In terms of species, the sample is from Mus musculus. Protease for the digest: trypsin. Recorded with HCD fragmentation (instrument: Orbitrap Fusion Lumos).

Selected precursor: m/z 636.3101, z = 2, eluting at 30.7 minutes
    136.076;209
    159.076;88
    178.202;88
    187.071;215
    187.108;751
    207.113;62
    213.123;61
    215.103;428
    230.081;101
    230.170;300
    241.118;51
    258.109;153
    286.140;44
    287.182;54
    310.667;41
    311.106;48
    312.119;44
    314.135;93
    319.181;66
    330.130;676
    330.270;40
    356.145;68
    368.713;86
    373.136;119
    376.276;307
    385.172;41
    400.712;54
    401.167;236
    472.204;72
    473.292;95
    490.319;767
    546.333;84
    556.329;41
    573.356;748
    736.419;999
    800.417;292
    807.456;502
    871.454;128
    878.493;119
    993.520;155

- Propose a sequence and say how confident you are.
  DVDAAYM(+15.99)NK(+229.16) (99%)

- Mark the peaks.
    136.076 imm. Y
  159.076 int(DA-28)
  187.071 int(DA)
  187.108 a2
  215.103 b2
  230.170 intact tag
  258.109 int(DAA)
  286.140 int(VDA)
  311.106 int(YM(+15.99))
  312.119 b3-18
  330.130 b3
  368.713 y4-64^2+
  376.276 y1
  400.712 y4^2+
  401.167 b4
  472.204 b5
  473.292 y2-17
  490.319 y2
  573.356 y3-64
  736.419 y4-64
  800.417 y4
  807.456 y5-64
  871.454 y5
  878.493 y6-64
  993.520 y7-64

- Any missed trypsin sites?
  Zero missed sites.

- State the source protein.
  Keratin, type II cytoskeletal 5 (Krt5, Q922U2), residues 272 to 280; it is shared, with other genes numbering 6.